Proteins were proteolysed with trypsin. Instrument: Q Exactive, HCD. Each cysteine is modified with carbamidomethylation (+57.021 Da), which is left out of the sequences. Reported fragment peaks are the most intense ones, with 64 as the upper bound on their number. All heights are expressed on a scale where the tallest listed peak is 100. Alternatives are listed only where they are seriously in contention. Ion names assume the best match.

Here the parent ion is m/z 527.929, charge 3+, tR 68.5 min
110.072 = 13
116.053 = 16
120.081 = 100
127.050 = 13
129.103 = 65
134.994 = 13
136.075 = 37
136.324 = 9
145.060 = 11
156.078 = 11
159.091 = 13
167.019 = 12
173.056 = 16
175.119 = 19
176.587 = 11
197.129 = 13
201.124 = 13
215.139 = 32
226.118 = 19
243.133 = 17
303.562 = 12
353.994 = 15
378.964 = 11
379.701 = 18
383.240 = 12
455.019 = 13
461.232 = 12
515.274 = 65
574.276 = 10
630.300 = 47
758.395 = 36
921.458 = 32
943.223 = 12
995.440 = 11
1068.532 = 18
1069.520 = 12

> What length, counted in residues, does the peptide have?
The peptide is 13 residues long.

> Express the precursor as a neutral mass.
1580.765 Da, the result of (m/z minus 1.00728) times 3.

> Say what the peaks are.
y1 +R 175.12; y4 +WGP 515.27; y5 +D 630.30; y6 +K 758.40; y6++ 379.70; y7 +Y 921.46; y7++ 461.23; y8 +F 1068.53; b2 +DG 173.06; a2 145.06; EI-CO internal 215.14; EI internal 243.13; imm(F) 120.08; imm(Y) 136.08; imm(W) 159.09

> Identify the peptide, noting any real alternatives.
  DGVEIFYKDWGPR: 0.99

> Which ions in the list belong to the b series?
b2.

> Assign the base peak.
The peak at m/z 120.081 belongs to imm(F), i.e. the immonium ion of phenylalanine.